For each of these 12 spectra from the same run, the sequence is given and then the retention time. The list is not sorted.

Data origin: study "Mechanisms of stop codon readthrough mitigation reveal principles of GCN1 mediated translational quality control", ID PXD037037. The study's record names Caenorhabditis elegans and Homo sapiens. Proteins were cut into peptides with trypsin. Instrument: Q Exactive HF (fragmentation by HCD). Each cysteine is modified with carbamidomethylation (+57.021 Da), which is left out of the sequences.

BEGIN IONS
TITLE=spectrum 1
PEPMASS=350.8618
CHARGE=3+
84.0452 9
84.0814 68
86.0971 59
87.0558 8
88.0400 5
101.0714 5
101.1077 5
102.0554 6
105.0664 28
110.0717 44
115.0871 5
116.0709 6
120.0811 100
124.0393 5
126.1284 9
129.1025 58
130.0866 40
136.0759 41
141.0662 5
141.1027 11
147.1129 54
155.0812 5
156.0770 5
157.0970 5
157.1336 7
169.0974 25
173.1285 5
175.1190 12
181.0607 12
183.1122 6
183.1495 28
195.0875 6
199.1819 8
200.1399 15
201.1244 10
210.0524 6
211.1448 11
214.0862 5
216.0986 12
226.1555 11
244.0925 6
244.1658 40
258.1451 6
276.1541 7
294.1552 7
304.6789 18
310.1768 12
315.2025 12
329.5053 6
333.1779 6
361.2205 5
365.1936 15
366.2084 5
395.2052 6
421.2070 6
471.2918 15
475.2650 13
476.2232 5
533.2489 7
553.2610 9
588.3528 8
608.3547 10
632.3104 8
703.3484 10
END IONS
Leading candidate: SQNIHGVAPK
P(correct): 0.99
Ion assignments: 84.0814 imm K-NH3, 86.0971 imm L/I, 129.1025 y1-H2O, 147.1129 y1, 110.0717 imm H, 130.0866 y1-NH3, 244.1658 y2, 304.6789 y6²⁺, 471.2918 y5, 365.1936 internal NIH, 216.0986 b2, 315.2025 y3, 226.1555 y2-H2O, 608.3547 y6, 84.0452 imm Q-NH3, 87.0558 imm N, 294.1552 internal HGV, 395.2052 b8-H2O²⁺, 101.1077 imm K, 101.0714 imm Q, 361.2205 y7²⁺
RT: 17.3 min

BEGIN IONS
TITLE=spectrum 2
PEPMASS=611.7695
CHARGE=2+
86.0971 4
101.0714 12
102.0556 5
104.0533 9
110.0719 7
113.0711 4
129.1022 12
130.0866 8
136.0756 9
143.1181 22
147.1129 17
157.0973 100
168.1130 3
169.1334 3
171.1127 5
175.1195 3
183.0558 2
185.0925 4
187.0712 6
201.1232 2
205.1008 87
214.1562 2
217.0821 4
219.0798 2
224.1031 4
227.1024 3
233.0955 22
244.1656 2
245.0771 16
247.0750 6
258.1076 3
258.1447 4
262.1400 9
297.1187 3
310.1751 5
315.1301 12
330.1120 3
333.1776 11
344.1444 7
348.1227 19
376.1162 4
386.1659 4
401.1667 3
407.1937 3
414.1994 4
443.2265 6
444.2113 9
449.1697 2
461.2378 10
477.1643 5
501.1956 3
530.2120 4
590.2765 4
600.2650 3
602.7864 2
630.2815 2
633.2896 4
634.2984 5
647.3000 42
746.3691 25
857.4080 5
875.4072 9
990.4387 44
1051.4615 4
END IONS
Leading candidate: TMDEVGEQADK
P(correct): 0.99
Ion assignments: 157.0973 internal VG, 205.1008 a2, 990.4387 y9, 647.3000 y6, 746.3691 y7, 233.0955 b2, 348.1227 b3, 147.1129 y1, 245.0771 internal DE, 129.1022 y1-H2O, 315.1301 internal GEQ, 101.0714 imm Q, 333.1776 y3, 461.2378 y4, 875.4072 y8, 104.0533 imm M, 262.1400 y2, 444.2113 y4-NH3, 130.0866 y1-NH3, 344.1444 internal DEV, 187.0712 internal GE, 247.0750 internal MD, 443.2265 y4-H2O, 477.1643 b4, 102.0556 imm E, 857.4080 y8-H2O, 386.1659 internal GEQA, 217.0821 internal DE-CO, 414.1994 internal VGEQ, 376.1162 internal MDE, 590.2765 y5, 330.1120 b3-H2O, 297.1187 internal GEQ-H2O, 258.1076 internal EQ, 401.1667 internal DEVG, 449.1697 a4, 219.0798 internal MD-CO
RT: 28.7 min

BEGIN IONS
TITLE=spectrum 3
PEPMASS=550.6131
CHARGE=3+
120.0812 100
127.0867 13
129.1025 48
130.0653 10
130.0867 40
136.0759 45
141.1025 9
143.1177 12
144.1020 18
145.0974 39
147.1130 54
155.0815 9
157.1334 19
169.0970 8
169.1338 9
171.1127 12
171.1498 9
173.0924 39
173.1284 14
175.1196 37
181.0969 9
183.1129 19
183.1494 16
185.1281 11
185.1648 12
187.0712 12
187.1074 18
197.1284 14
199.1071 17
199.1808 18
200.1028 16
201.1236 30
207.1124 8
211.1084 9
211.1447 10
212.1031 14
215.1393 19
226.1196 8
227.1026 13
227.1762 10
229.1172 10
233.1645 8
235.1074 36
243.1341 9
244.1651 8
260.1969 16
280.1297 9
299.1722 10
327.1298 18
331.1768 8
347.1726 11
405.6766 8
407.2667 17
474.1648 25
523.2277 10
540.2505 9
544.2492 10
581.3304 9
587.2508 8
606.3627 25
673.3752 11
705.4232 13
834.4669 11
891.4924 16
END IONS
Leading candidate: ATPNDM(ox)IGEVAQFIK
P(correct): 0.99
Ion assignments: 120.0812 imm F, 147.1130 y1, 129.1025 y1-H2O, 130.0867 y1-NH3, 145.0974 a2, 173.0924 b2, 474.1648 internal PNDM(ox), 606.3627 y5, 327.1298 internal PND, 407.2667 y3, 260.1969 y2, 891.4924 y8, 705.4232 y6, 347.1726 internal AQF, 834.4669 y7, 299.1722 internal VAQ, 155.0815 b2-H2O, 587.2508 internal PNDM(ox)I
RT: 133.5 min

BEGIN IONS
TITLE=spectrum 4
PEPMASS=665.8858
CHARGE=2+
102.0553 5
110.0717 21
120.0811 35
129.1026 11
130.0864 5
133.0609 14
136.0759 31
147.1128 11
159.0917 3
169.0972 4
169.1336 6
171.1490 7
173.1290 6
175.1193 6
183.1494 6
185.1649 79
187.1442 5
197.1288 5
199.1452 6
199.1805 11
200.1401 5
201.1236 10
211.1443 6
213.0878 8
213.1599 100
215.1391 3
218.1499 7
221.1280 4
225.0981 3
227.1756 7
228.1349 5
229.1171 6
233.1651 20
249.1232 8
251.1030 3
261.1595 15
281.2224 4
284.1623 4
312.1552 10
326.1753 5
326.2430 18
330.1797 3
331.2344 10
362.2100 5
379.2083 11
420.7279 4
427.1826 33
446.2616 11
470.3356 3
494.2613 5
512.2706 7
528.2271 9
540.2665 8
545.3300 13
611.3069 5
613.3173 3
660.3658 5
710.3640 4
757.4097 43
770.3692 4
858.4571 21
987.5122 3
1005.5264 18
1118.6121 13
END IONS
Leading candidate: VLLFTPDVDIAK
P(correct): 0.99
Ion assignments: 213.1599 b2, 185.1649 a2, 757.4097 y7, 120.0811 imm F, 427.1826 internal PDVD, 858.4571 y8, 233.1651 internal LF-CO, 1005.5264 y9, 326.2430 b3, 261.1595 internal LF, 545.3300 y5, 1118.6121 y10, 129.1026 y1-H2O, 379.2083 y7²⁺, 446.2616 y4, 147.1128 y1, 199.1805 internal LL-CO, 331.2344 y3, 312.1552 internal PDV, 201.1236 y2-NH3, 540.2665 internal PDVDI, 213.0878 internal PD, 249.1232 internal FT, 218.1499 y2, 227.1756 internal LL, 229.1171 internal DI, 130.0864 y1-NH3, 494.2613 y9-H2O²⁺, 200.1401 y2-H2O, 611.3069 internal PDVDIA, 362.2100 internal LFT, 420.7279 y8-H2O²⁺, 221.1280 internal FT-CO, 987.5122 y9-H2O
RT: 141.3 min

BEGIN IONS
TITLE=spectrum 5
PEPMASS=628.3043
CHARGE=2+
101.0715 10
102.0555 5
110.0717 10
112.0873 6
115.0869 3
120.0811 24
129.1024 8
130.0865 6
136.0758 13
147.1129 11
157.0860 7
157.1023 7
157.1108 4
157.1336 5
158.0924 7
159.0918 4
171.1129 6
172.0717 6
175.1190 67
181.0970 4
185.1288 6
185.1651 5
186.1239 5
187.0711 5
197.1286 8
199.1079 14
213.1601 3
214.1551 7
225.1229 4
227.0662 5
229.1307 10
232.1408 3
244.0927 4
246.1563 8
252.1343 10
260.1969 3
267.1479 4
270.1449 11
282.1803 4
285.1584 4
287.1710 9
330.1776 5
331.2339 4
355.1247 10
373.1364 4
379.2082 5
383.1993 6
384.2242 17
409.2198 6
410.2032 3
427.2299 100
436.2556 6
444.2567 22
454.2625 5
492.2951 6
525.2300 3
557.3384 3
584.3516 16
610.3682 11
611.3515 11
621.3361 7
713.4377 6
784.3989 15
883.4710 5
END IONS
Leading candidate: EDQVYELFGR
P(correct): 0.99
Ion assignments: 175.1190 y1, 120.0811 imm F, 784.3989 y6, 136.0758 imm Y, 355.1247 b3-H2O, 101.0715 imm Q, 158.0924 y1-NH3, 621.3361 y5, 492.2951 y4, 112.0873 imm R-NH3, 102.0555 a1, 227.0662 b2-H2O, 883.4710 y7, 379.2082 y3, 373.1364 b3, 232.1408 y2
RT: 113.5 min

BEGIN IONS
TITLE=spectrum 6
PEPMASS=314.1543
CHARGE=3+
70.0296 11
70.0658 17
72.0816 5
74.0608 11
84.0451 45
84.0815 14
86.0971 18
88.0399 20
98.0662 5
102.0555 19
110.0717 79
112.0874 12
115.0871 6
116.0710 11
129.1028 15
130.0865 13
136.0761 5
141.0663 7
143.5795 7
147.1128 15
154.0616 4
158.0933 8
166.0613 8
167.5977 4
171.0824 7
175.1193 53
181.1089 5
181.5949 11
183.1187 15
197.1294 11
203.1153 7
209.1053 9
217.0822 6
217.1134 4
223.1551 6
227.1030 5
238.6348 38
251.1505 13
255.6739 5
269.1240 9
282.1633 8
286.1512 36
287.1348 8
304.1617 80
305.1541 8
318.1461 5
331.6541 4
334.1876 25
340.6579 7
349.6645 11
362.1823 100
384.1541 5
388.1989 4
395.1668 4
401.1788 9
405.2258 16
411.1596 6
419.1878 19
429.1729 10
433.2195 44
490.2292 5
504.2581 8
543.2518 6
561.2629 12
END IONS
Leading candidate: ELHAADER
P(correct): 0.99
Ion assignments: 362.1823 b3-H2O, 304.1617 y2, 110.0717 imm H, 175.1193 y1, 84.0451 imm E-H2O, 433.2195 b4-H2O, 286.1512 y2-H2O, 88.0399 imm D, 419.1878 y3, 102.0555 a1, 86.0971 imm L/I, 251.1505 internal LH, 112.0874 imm R-NH3, 561.2629 y5, 181.5949 b3-H2O²⁺, 349.6645 y6²⁺, 401.1788 y3-H2O, 209.1053 internal HA, 287.1348 y2-NH3, 504.2581 b5-H2O, 158.0933 y1-NH3, 340.6579 y6-H2O²⁺, 143.5795 y2-H2O²⁺, 223.1551 internal LH-CO, 543.2518 y5-H2O, 490.2292 y4, 181.1089 internal HA-CO, 395.1668 internal HAAD, 217.1134 b4-H2O²⁺
RT: 10.4 min

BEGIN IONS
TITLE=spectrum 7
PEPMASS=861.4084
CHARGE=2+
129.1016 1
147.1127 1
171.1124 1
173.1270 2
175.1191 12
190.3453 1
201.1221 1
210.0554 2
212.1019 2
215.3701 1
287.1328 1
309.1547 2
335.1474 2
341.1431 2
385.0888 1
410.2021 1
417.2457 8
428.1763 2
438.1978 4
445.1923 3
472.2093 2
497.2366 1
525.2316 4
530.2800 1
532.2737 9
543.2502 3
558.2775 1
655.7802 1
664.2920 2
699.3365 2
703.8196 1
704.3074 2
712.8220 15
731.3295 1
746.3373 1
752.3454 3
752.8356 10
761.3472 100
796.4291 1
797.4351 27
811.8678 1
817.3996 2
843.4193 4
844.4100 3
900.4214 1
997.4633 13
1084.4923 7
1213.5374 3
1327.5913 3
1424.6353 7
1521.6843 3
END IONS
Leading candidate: VTPPNESPSNGVAHCR
P(correct): 0.99
Ion assignments: 761.3472 y14²⁺, 712.8220 y13²⁺, 997.4633 y9, 175.1191 y1, 752.8356 y14-NH3²⁺, 1084.4923 y10, 1424.6353 y13, 438.1978 internal PPNE, 525.2316 y4-H2O, 752.3454 y14-H2O²⁺, 543.2502 y4, 1327.5913 y12, 1213.5374 y11, 1521.6843 y14, 428.1763 internal PNES, 309.1547 internal PPN, 472.2093 y3, 699.3365 y6, 704.3074 y13-NH3²⁺, 335.1474 y2, 664.2920 y12²⁺, 341.1431 internal PNE, 173.1270 a2, 212.1019 internal PN, 703.8196 y13-H2O²⁺, 201.1221 b2, 655.7802 y12-NH3²⁺, 410.2021 internal TPPN, 171.1124 internal VA, 900.4214 y8, 811.8678 y15²⁺
RT: 35.2 min

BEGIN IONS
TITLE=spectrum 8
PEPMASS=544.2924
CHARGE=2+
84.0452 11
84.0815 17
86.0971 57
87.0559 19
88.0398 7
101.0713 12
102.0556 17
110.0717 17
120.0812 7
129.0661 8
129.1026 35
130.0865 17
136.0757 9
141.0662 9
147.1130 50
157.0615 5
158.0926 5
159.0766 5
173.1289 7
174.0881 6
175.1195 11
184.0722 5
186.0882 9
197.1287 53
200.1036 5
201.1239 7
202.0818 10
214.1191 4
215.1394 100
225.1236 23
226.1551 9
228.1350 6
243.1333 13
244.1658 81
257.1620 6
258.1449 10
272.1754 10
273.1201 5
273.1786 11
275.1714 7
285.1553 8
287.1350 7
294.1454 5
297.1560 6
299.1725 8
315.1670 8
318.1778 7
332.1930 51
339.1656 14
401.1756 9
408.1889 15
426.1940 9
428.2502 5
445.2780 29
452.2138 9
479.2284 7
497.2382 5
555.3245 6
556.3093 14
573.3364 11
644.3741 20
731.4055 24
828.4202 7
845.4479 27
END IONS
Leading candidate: ELNSAQIGQK
P(correct): 0.99
Ion assignments: 215.1394 a2, 86.0971 imm L/I, 332.1930 y3, 147.1130 y1, 129.1026 y1-H2O, 445.2780 y4, 845.4479 y8, 731.4055 y7, 225.1236 b2-H2O, 644.3741 y6, 87.0559 imm N, 102.0556 a1, 130.0865 y1-NH3, 84.0815 imm K-NH3, 339.1656 b3-H2O, 556.3093 y5-NH3, 243.1333 b2, 101.0713 imm Q, 84.0452 imm E-H2O, 573.3364 y5, 202.0818 internal NS, 258.1449 y2-NH3, 426.1940 b4-H2O, 186.0882 internal GQ, 401.1756 internal NSAQ, 141.0662 internal SA-H2O, 299.1725 internal QIG, 315.1670 y3-NH3, 275.1714 y2, 287.1350 internal SAQ, 828.4202 y8-NH3, 174.0881 internal NS-CO, 228.1350 internal LN, 257.1620 y2-H2O, 273.1201 internal NSA, 497.2382 b5-H2O, 200.1036 internal AQ, 428.2502 y4-NH3, 184.0722 internal NS-H2O, 159.0766 internal SA, 158.0926 internal GQ-CO
RT: 31.3 min

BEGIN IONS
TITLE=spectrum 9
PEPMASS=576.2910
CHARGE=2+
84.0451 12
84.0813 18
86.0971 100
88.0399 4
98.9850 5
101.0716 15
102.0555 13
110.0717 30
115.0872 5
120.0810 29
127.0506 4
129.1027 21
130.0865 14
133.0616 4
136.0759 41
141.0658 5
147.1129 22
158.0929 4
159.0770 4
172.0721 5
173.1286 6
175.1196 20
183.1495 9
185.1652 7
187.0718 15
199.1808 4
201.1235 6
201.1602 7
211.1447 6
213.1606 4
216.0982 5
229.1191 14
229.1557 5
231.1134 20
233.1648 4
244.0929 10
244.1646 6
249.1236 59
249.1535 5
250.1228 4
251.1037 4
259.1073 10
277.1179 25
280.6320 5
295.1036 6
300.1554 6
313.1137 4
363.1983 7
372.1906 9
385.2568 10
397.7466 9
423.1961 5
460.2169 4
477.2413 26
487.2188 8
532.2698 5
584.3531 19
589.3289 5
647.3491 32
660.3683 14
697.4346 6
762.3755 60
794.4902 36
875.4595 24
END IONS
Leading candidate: EFIDAVNSTR
P(correct): 0.99
Ion assignments: 86.0971 imm L/I, 762.3755 y7, 249.1236 a2, 647.3491 y6, 120.0810 imm F, 477.2413 y4, 277.1179 b2, 875.4595 y8, 175.1196 y1, 187.0718 internal DA, 229.1191 internal ID, 102.0555 a1, 84.0451 imm E-H2O, 259.1073 b2-H2O, 372.1906 b3-H2O, 487.2188 b4-H2O, 363.1983 y3, 300.1554 internal IDA, 201.1235 internal ID-CO, 88.0399 imm D, 159.0770 internal DA-CO, 460.2169 y4-NH3, 158.0929 y1-NH3
RT: 69.7 min

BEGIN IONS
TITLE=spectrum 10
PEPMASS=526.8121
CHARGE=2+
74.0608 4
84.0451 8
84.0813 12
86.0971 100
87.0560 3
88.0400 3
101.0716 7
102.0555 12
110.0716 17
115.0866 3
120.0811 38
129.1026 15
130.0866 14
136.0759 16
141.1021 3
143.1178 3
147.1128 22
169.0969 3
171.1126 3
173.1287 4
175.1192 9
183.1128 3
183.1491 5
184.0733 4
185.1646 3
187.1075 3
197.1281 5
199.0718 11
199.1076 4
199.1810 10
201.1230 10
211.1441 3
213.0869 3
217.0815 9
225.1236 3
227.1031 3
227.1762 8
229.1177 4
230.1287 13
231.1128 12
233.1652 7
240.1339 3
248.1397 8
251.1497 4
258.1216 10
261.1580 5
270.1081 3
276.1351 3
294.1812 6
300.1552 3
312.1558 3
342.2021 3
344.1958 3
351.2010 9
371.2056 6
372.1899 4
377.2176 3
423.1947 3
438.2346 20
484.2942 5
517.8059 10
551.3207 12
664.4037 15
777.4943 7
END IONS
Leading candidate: QFILISGFK
P(correct): 0.99
Ion assignments: 86.0971 imm L/I, 120.0811 imm F, 147.1128 y1, 438.2346 y4, 129.1026 y1-H2O, 664.4037 y6, 130.0866 y1-NH3, 84.0813 imm K-NH3, 551.3207 y5, 258.1216 b2-H2O, 201.1230 internal IS, 517.8059 parent-H2O²⁺, 199.1810 internal IL-CO, 351.2010 y3, 248.1397 a2, 84.0451 imm Q-NH3, 227.1762 internal IL, 101.0716 a1, 777.4943 y7, 233.1652 internal FI-CO, 294.1812 y2, 371.2056 b3-H2O, 261.1580 internal FI, 484.2942 b4-H2O, 372.1899 b3-NH3, 173.1287 internal IS-CO, 183.1128 internal IS-H2O, 276.1351 b2
RT: 137.3 min

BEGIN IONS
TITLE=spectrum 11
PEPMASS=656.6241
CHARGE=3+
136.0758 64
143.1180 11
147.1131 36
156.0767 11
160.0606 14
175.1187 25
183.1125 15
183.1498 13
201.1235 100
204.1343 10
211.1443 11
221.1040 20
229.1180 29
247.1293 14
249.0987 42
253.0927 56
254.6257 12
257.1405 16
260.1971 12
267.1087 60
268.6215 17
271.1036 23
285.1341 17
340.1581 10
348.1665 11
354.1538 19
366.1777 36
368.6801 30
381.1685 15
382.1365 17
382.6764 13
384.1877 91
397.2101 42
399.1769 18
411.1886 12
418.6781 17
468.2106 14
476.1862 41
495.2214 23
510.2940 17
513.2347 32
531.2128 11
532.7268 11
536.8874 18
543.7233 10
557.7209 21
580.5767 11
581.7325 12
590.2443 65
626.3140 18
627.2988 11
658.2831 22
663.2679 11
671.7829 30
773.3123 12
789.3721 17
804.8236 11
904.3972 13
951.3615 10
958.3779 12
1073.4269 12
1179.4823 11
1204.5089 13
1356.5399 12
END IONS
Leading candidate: VEHFNHGNEDYLEHDI
P(correct): 0.99
Ion assignments: 201.1235 a2, 384.1877 y3, 590.2443 b10²⁺, 136.0758 imm Y, 267.1087 internal EH, 253.0927 internal HD, 249.0987 internal EH-H2O, 366.1777 b3, 513.2347 y4, 671.7829 b11²⁺, 229.1180 b2, 495.2214 y4-H2O, 626.3140 y5, 399.1769 internal HFN, 789.3721 y6, 382.1365 internal EHD, 285.1341 internal HF, 257.1405 internal HF-CO, 247.1293 y2, 468.2106 b8²⁺, 382.6764 b6²⁺, 1204.5089 y10, 904.3972 y7, 411.1886 b7²⁺, 581.7325 b10-NH3²⁺, 663.2679 b11-NH3²⁺, 348.1665 b3-H2O, 532.7268 b9²⁺, 1179.4823 b10
RT: 72.2 min

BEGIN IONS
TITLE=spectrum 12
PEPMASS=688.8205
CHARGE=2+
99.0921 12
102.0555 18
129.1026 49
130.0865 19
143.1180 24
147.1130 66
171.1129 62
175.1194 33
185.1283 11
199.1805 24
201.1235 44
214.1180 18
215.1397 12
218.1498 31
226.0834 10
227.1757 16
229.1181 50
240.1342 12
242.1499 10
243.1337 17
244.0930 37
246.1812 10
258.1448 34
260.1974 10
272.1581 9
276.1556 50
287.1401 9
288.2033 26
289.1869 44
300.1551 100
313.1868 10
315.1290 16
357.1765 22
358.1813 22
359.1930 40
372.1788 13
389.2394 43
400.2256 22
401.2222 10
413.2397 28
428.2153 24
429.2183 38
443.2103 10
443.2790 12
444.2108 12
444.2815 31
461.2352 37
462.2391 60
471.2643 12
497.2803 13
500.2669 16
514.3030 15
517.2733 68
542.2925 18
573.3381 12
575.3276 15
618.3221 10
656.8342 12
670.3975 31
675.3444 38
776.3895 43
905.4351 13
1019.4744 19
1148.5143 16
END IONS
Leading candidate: VEENETGTPGTSR
P(correct): 0.99
Ion assignments: 517.2733 y5, 229.1181 b2, 201.1235 a2, 776.3895 y8, 675.3444 y7, 175.1194 y1, 357.1765 internal TGTP, 1019.4744 y10, 102.0555 imm E, 1148.5143 y11, 905.4351 y9, 444.2108 y9-H2O²⁺, 618.3221 y6
RT: 21.2 min